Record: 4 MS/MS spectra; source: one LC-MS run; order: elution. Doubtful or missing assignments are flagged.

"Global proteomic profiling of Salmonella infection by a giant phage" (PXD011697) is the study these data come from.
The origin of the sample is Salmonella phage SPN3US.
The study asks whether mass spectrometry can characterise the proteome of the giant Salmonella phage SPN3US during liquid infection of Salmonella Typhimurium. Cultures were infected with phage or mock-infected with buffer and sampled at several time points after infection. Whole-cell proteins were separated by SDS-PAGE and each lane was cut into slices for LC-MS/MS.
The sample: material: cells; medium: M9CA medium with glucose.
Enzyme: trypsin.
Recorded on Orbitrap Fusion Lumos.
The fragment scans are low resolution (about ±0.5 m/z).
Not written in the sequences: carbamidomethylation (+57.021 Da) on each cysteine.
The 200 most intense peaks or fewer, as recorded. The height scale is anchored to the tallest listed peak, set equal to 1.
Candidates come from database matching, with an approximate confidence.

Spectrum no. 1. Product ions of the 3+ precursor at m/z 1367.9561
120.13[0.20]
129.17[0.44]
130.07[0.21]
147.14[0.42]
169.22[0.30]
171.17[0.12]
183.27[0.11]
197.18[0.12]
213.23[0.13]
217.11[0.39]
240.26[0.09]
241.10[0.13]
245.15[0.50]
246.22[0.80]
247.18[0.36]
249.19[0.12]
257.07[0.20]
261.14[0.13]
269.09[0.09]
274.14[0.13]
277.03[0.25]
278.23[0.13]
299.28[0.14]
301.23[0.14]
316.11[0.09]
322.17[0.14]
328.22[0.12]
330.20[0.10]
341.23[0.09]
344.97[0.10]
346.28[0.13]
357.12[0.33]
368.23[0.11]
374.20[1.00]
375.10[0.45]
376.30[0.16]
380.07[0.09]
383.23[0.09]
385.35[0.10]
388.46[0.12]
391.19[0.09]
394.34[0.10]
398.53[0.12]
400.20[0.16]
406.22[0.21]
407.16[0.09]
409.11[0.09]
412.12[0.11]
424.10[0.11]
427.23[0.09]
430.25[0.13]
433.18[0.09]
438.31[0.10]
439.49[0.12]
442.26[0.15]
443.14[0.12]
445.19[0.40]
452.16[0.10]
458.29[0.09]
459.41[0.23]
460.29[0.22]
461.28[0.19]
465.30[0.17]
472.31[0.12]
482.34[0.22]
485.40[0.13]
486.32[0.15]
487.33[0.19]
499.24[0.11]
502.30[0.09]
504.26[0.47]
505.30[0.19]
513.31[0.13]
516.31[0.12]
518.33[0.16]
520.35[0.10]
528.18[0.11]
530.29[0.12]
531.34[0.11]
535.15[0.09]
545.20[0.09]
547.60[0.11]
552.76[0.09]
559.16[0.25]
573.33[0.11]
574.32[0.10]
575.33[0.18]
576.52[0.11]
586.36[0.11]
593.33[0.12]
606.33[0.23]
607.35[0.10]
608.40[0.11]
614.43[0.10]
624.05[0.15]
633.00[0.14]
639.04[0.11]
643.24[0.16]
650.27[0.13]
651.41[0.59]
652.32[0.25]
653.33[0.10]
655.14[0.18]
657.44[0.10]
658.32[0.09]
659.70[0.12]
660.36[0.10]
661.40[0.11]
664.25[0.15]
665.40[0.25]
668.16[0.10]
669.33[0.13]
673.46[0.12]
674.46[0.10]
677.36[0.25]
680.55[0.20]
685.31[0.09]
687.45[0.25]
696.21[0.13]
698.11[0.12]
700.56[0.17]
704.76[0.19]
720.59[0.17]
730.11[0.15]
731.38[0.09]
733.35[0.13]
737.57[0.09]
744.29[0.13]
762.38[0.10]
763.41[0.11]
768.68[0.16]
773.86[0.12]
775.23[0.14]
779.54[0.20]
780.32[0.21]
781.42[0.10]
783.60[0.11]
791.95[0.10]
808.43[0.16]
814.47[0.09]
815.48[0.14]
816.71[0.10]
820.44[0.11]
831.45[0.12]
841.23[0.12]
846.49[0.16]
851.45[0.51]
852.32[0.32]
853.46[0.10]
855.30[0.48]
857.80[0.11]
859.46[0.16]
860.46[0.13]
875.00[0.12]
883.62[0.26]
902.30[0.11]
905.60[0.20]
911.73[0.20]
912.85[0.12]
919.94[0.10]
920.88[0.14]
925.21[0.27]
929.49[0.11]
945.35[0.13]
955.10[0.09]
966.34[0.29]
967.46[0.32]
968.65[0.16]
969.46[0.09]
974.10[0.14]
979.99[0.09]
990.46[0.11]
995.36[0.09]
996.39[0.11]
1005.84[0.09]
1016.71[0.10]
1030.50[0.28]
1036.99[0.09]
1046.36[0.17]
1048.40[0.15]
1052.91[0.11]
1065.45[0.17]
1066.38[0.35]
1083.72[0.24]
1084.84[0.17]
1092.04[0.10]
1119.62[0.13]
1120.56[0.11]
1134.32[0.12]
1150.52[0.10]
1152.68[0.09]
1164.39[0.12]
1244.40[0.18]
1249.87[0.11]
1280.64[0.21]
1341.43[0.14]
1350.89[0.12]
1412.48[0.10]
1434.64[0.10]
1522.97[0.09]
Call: LMEIAQ(+0.98)QQHAQQQAGSADASANNAKDDDVVDAEFEEVK 50%; else LMEIAQQ(+0.98)QHAQQQAGSADASANNAKDDDVVDAEFEEVK 10%; else LMEIAQQQHAQQQAGSADASAN(+0.98)NAKDDDVVDAEFEEVK 10%; else LMEIAQQQHAQQQAGSADASANN(+0.98)AKDDDVVDAEFEEVK 5%; else something else 25%
Marked peaks for the first candidate: 120.13 (immonium F), 129.17 (y(1)-H2O), 147.14 (y(1)), 217.11 (a(2)), 245.15 (b(2)), 246.22 (y(2)), 374.20 (b(3)), 486.32 (y(4)-H2O), 504.26 (y(4)), 505.30 (y(4) 13C), 651.41 (y(5)), 652.32 (y(5) 13C), 669.33 (b(6)-H2O), 687.45 (b(6)), 762.38 (y(6)-H2O), 763.41 (y(6)-NH3), 780.32 (y(6)), 781.42 (y(6) 13C), 815.48 (b(7)), 851.45 (y(7)), 852.32 (y(7) 13C), 1065.45 (y(9)), 1083.72 (b(21)^2 or y(20)^2)

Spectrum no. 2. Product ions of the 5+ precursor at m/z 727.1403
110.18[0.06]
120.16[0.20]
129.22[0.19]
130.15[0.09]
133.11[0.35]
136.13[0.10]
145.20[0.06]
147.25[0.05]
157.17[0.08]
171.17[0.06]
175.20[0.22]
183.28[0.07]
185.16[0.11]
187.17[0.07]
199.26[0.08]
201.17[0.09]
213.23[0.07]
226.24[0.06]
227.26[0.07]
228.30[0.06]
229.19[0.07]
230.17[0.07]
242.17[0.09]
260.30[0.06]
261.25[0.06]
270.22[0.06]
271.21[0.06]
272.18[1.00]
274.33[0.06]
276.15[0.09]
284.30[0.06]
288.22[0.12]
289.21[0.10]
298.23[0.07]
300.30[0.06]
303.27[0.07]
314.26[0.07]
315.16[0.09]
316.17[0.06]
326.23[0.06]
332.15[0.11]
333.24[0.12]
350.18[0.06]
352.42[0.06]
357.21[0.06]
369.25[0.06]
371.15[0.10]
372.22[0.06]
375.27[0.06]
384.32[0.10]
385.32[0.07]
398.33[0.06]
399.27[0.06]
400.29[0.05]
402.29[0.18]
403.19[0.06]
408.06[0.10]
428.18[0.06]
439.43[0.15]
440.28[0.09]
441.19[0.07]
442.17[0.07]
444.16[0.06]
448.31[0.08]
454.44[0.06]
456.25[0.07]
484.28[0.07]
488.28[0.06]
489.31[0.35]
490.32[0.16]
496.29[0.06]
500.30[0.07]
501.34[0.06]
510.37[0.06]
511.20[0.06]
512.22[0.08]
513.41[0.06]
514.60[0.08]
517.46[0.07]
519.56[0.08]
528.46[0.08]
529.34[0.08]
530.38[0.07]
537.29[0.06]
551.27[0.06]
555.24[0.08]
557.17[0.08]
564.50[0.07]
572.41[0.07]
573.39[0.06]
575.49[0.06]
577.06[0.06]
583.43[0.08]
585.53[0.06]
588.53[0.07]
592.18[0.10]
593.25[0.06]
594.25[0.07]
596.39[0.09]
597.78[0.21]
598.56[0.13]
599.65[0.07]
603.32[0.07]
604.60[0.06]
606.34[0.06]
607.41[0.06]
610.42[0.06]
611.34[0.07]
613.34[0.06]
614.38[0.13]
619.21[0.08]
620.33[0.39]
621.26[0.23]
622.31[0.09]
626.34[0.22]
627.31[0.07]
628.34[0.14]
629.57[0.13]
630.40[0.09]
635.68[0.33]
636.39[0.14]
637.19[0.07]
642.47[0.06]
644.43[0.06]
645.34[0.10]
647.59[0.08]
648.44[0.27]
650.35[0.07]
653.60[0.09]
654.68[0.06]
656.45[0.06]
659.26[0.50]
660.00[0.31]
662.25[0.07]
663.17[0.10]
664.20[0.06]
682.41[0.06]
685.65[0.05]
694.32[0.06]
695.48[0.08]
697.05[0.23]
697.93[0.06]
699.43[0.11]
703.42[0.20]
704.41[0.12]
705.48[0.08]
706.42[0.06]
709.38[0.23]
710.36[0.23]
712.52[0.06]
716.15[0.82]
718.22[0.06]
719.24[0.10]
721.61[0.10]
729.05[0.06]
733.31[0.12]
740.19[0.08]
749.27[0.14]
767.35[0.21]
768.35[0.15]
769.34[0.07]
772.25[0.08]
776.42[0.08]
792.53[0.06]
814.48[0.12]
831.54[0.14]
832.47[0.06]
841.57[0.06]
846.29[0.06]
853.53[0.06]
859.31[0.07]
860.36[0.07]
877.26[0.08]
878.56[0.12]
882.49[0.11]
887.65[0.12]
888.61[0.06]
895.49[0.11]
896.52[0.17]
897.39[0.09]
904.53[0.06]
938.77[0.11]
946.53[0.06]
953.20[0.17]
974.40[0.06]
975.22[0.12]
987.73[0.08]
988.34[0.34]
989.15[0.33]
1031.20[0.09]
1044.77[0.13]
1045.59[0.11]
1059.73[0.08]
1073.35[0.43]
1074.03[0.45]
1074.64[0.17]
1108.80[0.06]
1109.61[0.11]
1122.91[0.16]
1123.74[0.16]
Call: VRDEFETFFHRPQ(+0.98)TLALGVCNGCQM(+15.99)MSNLR as its M+1 isotope 65%; else VRDEFETFFHRPQTLALGVCN(+0.98)GCQM(+15.99)MSNLR as its M+1 isotope 25%; else something else 10%
Marked peaks for the first candidate: 110.18 (immonium H), 120.16 (immonium F), 175.20 (y(1)), 288.22 (y(2)), 371.15 (b(3)), 384.32 (y(6)^2 or y(3)-H2O), 402.29 (y(3)), 403.19 (y(3) 13C), 489.31 (y(4)), 490.32 (y(4) 13C), 500.30 (b(4)), 620.33 (y(5)), 635.68 (b(15)^3), 659.26 (b(16)^3), 716.15 (b(18)^3), 767.35 (y(6)), 776.42 (b(6)), 895.49 (y(7)), 896.52 (b(14)^2), 953.20 (b(15)^2), 988.34 (b(16)^2), 1074.03 (b(18)^2)

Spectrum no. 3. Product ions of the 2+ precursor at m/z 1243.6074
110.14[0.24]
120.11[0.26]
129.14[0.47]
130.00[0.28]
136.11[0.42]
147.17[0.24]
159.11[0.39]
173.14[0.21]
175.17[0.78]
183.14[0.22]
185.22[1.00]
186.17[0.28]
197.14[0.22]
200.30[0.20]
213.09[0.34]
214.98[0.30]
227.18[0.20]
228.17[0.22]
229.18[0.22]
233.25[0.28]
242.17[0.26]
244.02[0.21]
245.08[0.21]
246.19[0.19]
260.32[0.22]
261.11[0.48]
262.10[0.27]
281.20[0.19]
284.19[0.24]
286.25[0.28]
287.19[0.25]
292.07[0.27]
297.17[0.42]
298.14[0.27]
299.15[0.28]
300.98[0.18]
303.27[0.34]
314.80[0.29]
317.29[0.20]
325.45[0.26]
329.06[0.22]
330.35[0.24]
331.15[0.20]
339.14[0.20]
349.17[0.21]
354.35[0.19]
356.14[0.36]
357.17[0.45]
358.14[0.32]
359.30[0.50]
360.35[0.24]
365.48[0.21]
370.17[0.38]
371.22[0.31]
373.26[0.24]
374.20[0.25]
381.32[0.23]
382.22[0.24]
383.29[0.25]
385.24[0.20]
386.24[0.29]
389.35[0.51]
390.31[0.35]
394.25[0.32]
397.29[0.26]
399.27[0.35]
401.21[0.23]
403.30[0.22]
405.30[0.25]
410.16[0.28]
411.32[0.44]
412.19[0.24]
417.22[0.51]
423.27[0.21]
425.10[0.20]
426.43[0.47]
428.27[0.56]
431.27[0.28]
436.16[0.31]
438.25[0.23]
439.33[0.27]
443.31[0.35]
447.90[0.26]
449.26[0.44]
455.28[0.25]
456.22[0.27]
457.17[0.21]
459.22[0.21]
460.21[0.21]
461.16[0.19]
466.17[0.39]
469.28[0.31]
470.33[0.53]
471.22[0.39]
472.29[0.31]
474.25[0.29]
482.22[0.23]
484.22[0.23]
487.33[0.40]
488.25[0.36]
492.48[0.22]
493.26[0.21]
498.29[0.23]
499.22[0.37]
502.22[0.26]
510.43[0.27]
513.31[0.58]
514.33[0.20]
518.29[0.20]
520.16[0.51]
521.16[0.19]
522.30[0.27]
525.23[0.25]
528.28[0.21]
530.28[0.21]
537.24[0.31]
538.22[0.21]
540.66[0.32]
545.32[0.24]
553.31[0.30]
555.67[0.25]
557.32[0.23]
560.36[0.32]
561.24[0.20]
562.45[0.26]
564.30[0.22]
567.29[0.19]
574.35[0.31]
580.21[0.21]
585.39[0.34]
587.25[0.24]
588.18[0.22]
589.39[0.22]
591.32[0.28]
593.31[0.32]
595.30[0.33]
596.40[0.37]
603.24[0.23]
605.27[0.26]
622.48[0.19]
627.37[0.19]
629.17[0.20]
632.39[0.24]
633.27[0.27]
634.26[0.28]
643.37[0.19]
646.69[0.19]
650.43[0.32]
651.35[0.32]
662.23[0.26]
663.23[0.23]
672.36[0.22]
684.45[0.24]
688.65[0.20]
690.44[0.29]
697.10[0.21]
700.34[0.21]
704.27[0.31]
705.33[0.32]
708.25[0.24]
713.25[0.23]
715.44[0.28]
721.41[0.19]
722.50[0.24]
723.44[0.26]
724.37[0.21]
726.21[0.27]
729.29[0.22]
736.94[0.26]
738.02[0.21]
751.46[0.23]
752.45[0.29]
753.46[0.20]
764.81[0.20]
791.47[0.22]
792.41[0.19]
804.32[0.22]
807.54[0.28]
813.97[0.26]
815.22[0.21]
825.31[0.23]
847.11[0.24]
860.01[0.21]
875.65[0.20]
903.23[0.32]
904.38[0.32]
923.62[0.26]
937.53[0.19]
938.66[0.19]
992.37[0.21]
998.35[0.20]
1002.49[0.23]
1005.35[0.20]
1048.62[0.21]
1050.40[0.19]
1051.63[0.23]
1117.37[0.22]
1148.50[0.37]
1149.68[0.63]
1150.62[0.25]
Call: LAN(+0.98)GMYAVDLGACPGGWTYQLVK as its M+1 isotope 60%; else something else 40%
Marked peaks: 129.14 (y(1)-H2O), 136.11 (immonium Y), 147.17 (y(1)), 159.11 (immonium W), 185.22 (b(2)), 228.17 (y(2)-H2O), 246.19 (y(2)), 339.14 (b(4)-H2O), 357.17 (b(4)), 359.30 (y(3)), 469.28 (y(4)-H2O), 487.33 (y(4)), 632.39 (y(5)-H2O), 633.27 (b(6)-H2O), 634.26 (b(6)-NH3), 650.43 (y(5)), 651.35 (b(6)), 704.27 (b(7)-H2O), 705.33 (b(7)-NH3), 751.46 (y(6)), 804.32 (b(8)-NH3), 937.53 (y(7)), 1051.63 (y(9)), 1148.50 (y(10))

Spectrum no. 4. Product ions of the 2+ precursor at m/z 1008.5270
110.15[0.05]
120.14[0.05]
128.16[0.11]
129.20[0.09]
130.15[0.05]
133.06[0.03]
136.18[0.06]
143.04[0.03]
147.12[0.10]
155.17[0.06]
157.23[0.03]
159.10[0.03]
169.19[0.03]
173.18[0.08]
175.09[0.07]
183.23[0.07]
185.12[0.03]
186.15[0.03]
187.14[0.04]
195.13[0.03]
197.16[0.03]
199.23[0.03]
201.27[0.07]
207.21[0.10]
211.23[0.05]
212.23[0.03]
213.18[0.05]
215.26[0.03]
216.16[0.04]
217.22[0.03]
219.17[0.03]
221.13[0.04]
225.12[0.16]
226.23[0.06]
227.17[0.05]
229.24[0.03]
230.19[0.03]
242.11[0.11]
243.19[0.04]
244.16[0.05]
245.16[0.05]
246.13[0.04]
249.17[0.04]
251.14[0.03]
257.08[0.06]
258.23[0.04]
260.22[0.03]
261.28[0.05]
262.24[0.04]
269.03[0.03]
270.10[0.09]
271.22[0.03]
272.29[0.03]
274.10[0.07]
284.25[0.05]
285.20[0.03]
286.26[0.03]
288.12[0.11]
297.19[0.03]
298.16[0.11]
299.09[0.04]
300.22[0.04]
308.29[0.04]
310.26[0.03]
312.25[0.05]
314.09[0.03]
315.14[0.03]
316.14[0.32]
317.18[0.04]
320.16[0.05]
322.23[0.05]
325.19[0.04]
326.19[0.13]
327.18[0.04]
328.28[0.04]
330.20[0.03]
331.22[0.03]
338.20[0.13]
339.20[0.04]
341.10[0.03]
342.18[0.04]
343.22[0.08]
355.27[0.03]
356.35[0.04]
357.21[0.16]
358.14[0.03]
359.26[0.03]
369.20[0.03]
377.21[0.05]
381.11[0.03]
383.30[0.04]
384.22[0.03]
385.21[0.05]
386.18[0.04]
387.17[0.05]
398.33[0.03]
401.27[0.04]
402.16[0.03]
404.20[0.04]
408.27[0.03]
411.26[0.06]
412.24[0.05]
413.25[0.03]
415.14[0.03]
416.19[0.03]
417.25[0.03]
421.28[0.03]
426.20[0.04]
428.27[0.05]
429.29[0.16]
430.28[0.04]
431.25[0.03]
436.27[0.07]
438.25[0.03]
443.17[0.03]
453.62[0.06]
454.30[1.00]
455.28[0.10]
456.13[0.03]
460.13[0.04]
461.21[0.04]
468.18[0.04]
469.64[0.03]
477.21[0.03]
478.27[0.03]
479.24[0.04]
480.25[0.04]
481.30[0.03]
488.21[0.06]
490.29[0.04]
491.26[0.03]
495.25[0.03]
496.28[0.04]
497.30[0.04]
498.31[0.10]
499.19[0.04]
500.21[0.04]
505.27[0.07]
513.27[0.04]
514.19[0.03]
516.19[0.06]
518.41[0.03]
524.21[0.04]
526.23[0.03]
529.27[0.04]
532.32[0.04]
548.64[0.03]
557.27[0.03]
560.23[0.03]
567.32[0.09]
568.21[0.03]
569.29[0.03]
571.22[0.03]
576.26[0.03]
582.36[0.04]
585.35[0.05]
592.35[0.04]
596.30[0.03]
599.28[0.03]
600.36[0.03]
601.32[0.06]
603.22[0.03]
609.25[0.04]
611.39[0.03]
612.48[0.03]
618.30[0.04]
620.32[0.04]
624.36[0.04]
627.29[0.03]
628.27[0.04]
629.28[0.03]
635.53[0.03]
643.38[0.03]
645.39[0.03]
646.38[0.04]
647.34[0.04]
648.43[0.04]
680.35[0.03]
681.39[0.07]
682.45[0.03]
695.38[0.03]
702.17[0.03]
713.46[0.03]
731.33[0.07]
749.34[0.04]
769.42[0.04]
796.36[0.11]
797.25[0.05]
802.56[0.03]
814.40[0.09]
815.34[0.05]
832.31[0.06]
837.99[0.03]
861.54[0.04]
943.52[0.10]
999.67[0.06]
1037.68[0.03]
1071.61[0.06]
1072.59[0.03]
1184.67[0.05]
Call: (+42.01)-LCLSSQTLQFDNLPPLK 85%; else something else 15%
Share of listed intensity explained: 33%; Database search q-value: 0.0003
Marked peaks: 120.14 (immonium F), 128.16 (a(1)), 147.12 (y(1)), 242.11 (y(2)-H2O), 260.22 (y(2)), 288.12 (a(2)), 298.16 (b(2)-H2O), 316.14 (b(2)), 357.21 (y(3)), 358.14 (y(3) 13C), 429.29 (b(3)), 430.28 (b(3) 13C), 454.30 (y(4)), 455.28 (y(4) 13C), 488.21 (a(4)), 498.31 (b(4)-H2O), 499.19 (b(4)-H2O 13C), 516.19 (b(4)), 567.32 (y(5)), 568.21 (y(5) 13C), 681.39 (y(6)), 682.45 (y(6) 13C), 731.33 (b(6)), 796.36 (y(7)), 797.25 (y(7) 13C), 814.40 (b(7)-H2O), 943.52 (y(8)), 1071.61 (y(9)), 1072.59 (y(9) 13C), 1184.67 (y(10))